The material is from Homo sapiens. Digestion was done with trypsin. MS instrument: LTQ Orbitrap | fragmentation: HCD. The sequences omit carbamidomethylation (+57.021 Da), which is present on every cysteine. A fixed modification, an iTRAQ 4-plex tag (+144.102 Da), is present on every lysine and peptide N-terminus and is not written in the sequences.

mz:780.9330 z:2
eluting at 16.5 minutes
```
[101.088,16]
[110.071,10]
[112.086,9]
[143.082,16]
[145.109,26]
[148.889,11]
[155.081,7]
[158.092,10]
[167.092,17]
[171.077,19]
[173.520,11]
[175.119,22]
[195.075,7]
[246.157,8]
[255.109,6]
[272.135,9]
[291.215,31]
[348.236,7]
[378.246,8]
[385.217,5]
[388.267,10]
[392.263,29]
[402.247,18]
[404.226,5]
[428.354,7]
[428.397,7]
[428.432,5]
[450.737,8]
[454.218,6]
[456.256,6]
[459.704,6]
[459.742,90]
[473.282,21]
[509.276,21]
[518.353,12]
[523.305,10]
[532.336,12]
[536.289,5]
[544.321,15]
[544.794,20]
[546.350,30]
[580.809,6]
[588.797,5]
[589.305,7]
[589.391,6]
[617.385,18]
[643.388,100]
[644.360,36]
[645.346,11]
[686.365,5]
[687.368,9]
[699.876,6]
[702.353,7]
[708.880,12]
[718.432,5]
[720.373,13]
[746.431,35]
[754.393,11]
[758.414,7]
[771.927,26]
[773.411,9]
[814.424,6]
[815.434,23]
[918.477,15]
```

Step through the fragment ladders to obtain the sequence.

In neutral form, the 2+ precursor at m/z 780.9330 has a mass of 1559.851 Da.

Reading from the C-terminal end, the y series starts at water plus a proton (19.018):
y1 175.119: +156.101 = R
y3 402.247: +227.128 = perhaps A + R, or L/I + N, or Q + V (order unknown)
y4 473.282: +71.035 = A
y5 544.321: +71.039 = A
y6 643.388: +99.067 = V
y7 758.414: +115.026 = D
y8 815.434: +57.020 = G
Remaining mass between the last y ion and MH+: 745.42 = an unassigned stretch

b series, N-terminal end first, starting from the mass of a proton (1.007):
b2 546.350: +545.343 = perhaps E + K(+144.10), after taking off the terminal +144.10 (order unknown)
b3 617.385: +71.035 = A
b4 746.431: +129.046 = E
b6 918.477: +172.046 = perhaps D + G (order unknown)

Result: [gap 545.343]AEGDVAA[gap 227.128]R, incomplete where a mass is shown.

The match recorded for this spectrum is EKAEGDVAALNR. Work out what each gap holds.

545.343: (itraq4)-EK(itraq4), 545.342 by calculation
227.128: LN, 227.127 by calculation
The peptide's calculated mass is 1559.851 Da.

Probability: 0.99
Fragment ions: 643.388 -> y6; 459.742 -> b6^2+; 644.360 -> y11^2+; 746.431 -> b4; 546.350 -> b2; 771.927 -> precursor-H2O^2+; 145.109 -> intact tag; 815.434 -> y8; 175.119 -> y1; 473.282 -> y4; 509.276 -> b7^2+; 544.794 -> b8^2+; 617.385 -> b3; 402.247 -> y3; 143.082 -> AA internal; 918.477 -> b6; 544.321 -> y5; 518.353 -> a2; 158.092 -> y1-NH3; 112.086 -> immonium R-NH3; 272.135 -> y2-NH3; 246.157 -> a1; 450.737 -> b6-H2O^2+; 758.414 -> y7; 589.391 -> a3; 456.256 -> y4-NH3; 718.432 -> a4; 385.217 -> y3-NH3